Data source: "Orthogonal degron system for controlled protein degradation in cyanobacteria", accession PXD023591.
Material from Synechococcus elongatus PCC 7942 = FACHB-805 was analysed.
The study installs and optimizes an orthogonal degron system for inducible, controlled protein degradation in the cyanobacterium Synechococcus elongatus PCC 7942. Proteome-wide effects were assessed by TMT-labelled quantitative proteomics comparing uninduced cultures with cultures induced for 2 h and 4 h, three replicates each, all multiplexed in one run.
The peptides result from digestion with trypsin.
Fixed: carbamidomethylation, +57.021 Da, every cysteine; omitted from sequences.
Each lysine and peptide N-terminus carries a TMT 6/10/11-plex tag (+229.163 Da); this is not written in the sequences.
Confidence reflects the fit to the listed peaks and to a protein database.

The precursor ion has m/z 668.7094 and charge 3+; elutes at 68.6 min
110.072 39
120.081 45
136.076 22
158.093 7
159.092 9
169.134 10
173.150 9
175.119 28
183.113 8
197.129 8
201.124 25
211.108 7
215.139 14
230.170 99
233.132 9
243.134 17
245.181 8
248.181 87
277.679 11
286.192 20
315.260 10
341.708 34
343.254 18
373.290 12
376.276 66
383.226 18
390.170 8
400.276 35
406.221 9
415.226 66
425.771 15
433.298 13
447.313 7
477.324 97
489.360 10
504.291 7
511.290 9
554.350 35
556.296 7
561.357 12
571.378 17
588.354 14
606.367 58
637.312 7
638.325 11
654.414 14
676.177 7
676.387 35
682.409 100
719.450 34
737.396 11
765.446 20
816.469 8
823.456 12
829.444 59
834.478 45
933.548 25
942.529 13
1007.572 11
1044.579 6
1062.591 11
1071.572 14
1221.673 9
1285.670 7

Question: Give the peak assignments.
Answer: 376.276 = y1, 477.324 = y2, 606.367 = y3, 719.450 = y4, 834.478 = y5, 933.548 = y6, 1062.591 = y7, 343.254 = b1, 400.276 = b2, 554.350 = b4, 682.409 = b5, 829.444 = b6, 942.529 = b7, 1071.572 = b8, 1285.670 = b10, 588.354 = y3-H2O, 816.469 = y5-H2O, 1044.579 = y7-H2O, 765.446 = b6-CH4SO, 1007.572 = b8-CH4SO, 1221.673 = b10-CH4SO, 315.260 = a1, 654.414 = a5, 215.139 = internal-IE-CO, 243.134 = internal-IE, 390.170 = internal-M(ox)IE, 230.170 = cleaved tag

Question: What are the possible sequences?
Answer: LGPGQM(ox)IEVDLETK 0.99

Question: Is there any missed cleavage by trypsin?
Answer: No missed cleavages.

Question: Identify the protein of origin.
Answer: glutamate synthase (ferredoxin) (Synpcc7942_0890, Q31PU9), residues 413 to 426; the same sequence is also encoded elsewhere (other genes: 1).

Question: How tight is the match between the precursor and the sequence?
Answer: Using the theoretical m/z of 668.7078, one obtains an error of +2.4 ppm.

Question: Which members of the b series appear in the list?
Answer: b1, b2, b4, b5, b6, b7, b8 and b10.